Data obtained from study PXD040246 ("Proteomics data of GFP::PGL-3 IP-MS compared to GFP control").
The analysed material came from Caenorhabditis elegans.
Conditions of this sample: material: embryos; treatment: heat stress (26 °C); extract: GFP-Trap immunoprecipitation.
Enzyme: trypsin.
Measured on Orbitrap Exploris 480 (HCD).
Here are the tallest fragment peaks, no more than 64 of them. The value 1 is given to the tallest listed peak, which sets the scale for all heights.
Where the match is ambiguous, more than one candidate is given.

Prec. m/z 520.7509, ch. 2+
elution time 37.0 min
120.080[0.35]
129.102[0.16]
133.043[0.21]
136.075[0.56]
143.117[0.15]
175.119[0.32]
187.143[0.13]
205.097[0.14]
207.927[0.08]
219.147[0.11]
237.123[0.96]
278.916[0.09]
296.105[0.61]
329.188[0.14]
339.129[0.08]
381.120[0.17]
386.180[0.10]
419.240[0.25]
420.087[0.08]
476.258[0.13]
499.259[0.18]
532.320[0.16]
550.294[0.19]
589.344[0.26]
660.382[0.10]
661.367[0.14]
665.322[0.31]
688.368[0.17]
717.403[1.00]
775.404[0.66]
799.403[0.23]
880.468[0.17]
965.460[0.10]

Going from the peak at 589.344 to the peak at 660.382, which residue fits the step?
Spacing 71.038 -> alanine (A), residue mass 71.037.

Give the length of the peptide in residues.
9 residues in total.

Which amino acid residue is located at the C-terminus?
Arginine, written R.

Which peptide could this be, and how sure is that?
C(+57.02)YGALFGPR (99%)

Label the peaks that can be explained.
120.080: imm(F); 133.043: a1; 136.075: imm(Y); 175.119: y1; 205.097: int FG; 296.105: a2; 329.188: y3; 381.120: b3; 476.258: y4; 589.344: y5; 660.382: y6; 717.403: y7; 880.468: y8

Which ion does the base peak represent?
That peak, m/z 717.403, is y7: the last 7 residues (GALFGPR), charge 1+.

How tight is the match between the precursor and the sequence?
Calculated m/z: 520.7527; error: -3.5 ppm.

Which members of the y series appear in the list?
y1, y3, y4, y5, y6, y7 and y8.